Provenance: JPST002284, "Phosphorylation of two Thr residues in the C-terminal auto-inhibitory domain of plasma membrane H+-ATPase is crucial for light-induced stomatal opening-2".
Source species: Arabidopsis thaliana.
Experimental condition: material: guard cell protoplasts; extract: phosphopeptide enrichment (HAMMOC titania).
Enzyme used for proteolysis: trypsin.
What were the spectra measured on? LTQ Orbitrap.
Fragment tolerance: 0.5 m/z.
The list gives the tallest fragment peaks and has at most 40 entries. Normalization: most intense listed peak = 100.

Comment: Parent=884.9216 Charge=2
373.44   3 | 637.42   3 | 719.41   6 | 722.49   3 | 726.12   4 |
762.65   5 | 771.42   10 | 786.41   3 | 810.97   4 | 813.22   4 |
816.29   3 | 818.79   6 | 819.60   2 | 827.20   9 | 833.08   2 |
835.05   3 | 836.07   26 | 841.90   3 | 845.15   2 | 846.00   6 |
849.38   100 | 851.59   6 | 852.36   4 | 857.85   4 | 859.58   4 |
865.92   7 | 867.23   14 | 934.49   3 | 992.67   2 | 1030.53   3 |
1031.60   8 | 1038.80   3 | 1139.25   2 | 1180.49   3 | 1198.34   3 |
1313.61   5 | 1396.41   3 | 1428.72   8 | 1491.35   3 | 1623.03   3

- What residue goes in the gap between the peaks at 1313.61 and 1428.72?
  Between the peaks lies a gap of 115.11, matching aspartate (D), for which the residue mass is 115.03.

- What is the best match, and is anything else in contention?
  * NLLDDS[Phospho]PTNSSTAILK 99%

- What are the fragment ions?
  [(373.44, "y3 +ILK"), (719.41, "y7"), (934.49, "y9 +TN"), (1031.60, "y10 +P"), (1313.61, "y12 +DS[Phospho]"), (1428.72, "y13 +D"), (771.42, "y14^2 +L"), (1396.41, "b13"), (1180.49, "y11-18"), (722.49, "y14-98^2"), (836.07, "precursor-98^2")]

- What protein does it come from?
  Uncharacterized protein (Q9FMQ6), residues 344 to 359; number of other genes with the same peptide: 2.

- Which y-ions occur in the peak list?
  y3, y7, y9, y10, y12, y13 and y14.